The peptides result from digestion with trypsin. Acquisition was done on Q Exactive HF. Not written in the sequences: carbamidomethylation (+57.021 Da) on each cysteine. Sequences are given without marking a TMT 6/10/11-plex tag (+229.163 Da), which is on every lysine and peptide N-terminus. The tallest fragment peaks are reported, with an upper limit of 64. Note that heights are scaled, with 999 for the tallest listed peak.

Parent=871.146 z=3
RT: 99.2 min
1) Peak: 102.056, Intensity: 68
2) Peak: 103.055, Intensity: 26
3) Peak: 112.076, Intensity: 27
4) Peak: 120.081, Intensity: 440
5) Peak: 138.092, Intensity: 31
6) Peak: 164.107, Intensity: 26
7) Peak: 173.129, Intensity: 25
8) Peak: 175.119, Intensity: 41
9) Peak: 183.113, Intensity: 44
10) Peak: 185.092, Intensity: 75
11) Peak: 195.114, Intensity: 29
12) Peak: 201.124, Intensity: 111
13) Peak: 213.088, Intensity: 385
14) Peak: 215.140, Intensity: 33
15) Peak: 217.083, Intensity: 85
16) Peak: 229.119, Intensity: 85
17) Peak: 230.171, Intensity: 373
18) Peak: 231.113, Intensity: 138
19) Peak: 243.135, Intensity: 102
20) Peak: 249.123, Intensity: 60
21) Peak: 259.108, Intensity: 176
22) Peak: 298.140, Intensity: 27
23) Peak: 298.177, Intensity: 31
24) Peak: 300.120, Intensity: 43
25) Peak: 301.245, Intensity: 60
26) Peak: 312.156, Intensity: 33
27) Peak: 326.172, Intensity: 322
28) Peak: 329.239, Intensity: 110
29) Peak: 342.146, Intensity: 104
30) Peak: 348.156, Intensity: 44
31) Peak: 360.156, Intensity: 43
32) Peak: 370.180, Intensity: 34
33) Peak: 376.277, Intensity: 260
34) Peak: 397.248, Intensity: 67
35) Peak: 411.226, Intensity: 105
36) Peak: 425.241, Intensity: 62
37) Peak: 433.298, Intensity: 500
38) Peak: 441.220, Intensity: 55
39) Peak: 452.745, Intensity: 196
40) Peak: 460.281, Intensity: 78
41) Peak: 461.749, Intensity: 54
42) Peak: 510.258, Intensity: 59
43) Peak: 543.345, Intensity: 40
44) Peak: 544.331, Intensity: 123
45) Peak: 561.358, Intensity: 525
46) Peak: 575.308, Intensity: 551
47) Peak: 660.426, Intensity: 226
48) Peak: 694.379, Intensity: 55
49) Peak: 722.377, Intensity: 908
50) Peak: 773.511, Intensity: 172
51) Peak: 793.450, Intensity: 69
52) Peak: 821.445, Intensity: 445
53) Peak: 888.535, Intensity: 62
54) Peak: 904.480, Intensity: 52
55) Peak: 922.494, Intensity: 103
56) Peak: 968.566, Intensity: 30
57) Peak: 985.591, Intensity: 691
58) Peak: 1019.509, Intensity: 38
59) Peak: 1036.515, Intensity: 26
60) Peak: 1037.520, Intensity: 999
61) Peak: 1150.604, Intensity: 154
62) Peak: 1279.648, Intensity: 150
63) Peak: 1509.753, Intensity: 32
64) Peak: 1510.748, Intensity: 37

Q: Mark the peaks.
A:
- y1+, 376.277
- y2+, 433.298
- y3+, 561.358
- y4+, 660.426
- y5+, 773.511
- y6+, 888.535
- y7+, 985.591
- b1+, 329.239
- b2+, 460.281
- b3+, 575.308
- b4+, 722.377
- b5+, 821.445
- b6+, 922.494
- b7+, 1037.520
- b8+, 1150.604
- b9+, 1279.648
- y3-H2O+, 543.345
- y3-NH3+, 544.331
- y7-NH3+, 968.566
- b6-H2O+, 904.480
- b7-H2O+, 1019.509
- b11-H2O+, 1509.753
- a1+, 301.245
- a4+, 694.379
- a5+, 793.450
- VT-CO internal, 173.129
- VT-H2O internal, 183.113
- PD-CO internal, 185.092
- VT internal, 201.124
- PD internal, 213.088
- LE-CO internal, 215.140
- TD internal, 217.083
- DL internal, 229.119
- FT-H2O internal, 231.113
- LE internal, 243.135
- FT internal, 249.123
- TVP internal, 298.177
- VPD internal, 312.156
- PDL internal, 326.172
- VPDL internal, 425.241
- E immonium, 102.056
- F immonium, 120.081
- intact tag, 230.171
- b11-H2O+ isotope, 1510.748

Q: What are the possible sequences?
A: VMDFVTDLEFTVPDLVQGK (confident)

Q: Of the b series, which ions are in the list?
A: b1, b2, b3, b4, b5, b6, b7, b8 and b9.

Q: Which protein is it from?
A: Titin (Ttn, A2ASS6), residues 15326 to 15344.

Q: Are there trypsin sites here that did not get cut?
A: Missed sites: 0.